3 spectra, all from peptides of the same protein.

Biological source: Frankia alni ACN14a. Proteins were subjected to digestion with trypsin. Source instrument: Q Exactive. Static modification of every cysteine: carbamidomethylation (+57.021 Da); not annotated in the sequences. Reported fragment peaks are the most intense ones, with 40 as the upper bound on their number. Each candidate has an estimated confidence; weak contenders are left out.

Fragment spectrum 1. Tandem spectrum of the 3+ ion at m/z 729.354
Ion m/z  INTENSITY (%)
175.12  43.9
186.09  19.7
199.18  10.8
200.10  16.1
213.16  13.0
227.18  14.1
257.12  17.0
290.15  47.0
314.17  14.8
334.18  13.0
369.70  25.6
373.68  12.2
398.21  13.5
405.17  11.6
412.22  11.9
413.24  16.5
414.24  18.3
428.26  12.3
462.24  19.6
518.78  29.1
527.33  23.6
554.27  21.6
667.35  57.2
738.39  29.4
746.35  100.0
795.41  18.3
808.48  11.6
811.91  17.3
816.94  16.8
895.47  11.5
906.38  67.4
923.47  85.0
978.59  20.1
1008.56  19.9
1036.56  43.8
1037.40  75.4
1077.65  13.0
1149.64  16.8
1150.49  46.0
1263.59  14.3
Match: DRGGPALAGQLLMCPMLDDR (99%)
Ion assignments:
* 175.12 = y1
* 290.15 = y2
* 405.17 = y3
* 746.35 = y6
* 373.68 = y6^2
* 906.38 = y7
* 1263.59 = y10
* 554.27 = b6
* 667.35 = b7
* 334.18 = b7^2
* 738.39 = b8
* 369.70 = b8^2
* 795.41 = b9
* 398.21 = b9^2
* 923.47 = b10
* 462.24 = b10^2
* 1036.56 = b11
* 518.78 = b11^2
* 1149.64 = b12
* 895.47 = a10
* 1008.56 = a11
* 186.09 = internal-GQ
* 199.18 = internal-LL-28
* 227.18 = internal-LL
* 257.12 = internal-AGQ

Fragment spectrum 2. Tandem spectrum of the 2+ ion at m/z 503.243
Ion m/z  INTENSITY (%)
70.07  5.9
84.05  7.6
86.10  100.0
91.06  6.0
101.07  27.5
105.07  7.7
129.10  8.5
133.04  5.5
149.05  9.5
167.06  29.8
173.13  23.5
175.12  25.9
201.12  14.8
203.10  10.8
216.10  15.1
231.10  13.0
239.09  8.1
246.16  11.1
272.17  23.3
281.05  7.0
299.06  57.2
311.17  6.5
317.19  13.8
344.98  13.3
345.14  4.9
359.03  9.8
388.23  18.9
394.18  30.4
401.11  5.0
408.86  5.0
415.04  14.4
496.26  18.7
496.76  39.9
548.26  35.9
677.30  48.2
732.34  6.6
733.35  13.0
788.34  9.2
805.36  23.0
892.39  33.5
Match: ISQECAAAR (99%)
Ion assignments:
* 175.12 = y1
* 246.16 = y2
* 317.19 = y3
* 388.23 = y4
* 548.26 = y5
* 677.30 = y6
* 805.36 = y7
* 892.39 = y8
* 201.12 = b2
* 788.34 = y7-17
* 394.18 = y7-18^2
* 311.17 = b3-18
* 173.13 = a2
* 216.10 = internal-SQ
* 345.14 = internal-SQE
* 84.05 = imm E-18
* 86.10 = imm L/I
* 101.07 = imm Q
* 133.04 = imm C(cam)

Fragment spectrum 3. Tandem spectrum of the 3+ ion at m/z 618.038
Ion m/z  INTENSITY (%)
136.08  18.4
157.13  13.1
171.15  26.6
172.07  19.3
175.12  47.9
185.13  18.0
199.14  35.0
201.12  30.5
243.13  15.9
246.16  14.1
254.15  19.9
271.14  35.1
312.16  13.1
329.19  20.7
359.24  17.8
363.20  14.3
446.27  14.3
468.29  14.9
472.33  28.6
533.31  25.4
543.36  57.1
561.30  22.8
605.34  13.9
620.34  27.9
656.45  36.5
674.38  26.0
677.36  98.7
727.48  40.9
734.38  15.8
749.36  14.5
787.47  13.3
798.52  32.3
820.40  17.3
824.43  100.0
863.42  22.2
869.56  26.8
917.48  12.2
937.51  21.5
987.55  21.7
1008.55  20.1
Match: VVLAGTSAGGGLAAAIALLAR (99%)
Ion assignments:
* 175.12 = y1
* 246.16 = y2
* 359.24 = y3
* 472.33 = y4
* 543.36 = y5
* 656.45 = y6
* 727.48 = y7
* 798.52 = y8
* 869.56 = y9
* 199.14 = b2
* 171.15 = a2
* 172.07 = internal-GGG

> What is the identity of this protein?
Esterase (FRAAL2468, Q0RMX9).

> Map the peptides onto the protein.
VVLAGTSAGGGLAAAIALLAR (180-200), DRGGPALAGQLLMCPMLDDR (201-220), ISQECAAAR (324-332).

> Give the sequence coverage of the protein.
The coverage comes to 50 of 343 residues, or 15%.